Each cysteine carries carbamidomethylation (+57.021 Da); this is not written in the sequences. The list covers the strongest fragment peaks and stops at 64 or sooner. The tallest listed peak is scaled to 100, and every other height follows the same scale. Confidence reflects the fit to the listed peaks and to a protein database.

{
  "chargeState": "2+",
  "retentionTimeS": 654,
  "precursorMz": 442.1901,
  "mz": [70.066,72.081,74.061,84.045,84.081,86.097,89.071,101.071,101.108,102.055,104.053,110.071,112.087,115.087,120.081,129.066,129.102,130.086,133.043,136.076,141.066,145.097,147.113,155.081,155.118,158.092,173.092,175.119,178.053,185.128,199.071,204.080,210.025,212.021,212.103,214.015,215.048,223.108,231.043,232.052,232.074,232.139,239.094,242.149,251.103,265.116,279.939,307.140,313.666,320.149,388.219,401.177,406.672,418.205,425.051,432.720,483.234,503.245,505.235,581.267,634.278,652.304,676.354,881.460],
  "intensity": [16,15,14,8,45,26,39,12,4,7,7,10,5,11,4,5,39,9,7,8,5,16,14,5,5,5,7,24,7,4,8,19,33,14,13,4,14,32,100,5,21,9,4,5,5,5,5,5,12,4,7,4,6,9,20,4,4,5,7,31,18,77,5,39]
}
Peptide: ACAYQDR
Estimated confidence: almost certain, 99%
Modifications: only the fixed ones
Error: +0.3 ppm
Intensity explained: 25%
Bonds covered: 5 of 6
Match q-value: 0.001
Observed mass: 882.366 Da
Marked peaks: 652.304 y5+, 581.267 y4+, 175.119 y1+, 232.074 b2+, 204.080 a2+, 101.071 Imm-Q, 418.205 y3+, 136.076 Imm-Y, 84.045 Imm-Q-NH3, 133.043 Imm-C(cam), 406.672 y6++, 112.087 Imm-R-NH3, 158.092 y1-NH3+, 401.177 y3-NH3+

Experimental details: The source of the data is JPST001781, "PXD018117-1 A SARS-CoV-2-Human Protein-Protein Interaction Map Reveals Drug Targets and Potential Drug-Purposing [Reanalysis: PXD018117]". The digesting enzyme was trypsin. Instrument: Q Exactive Plus.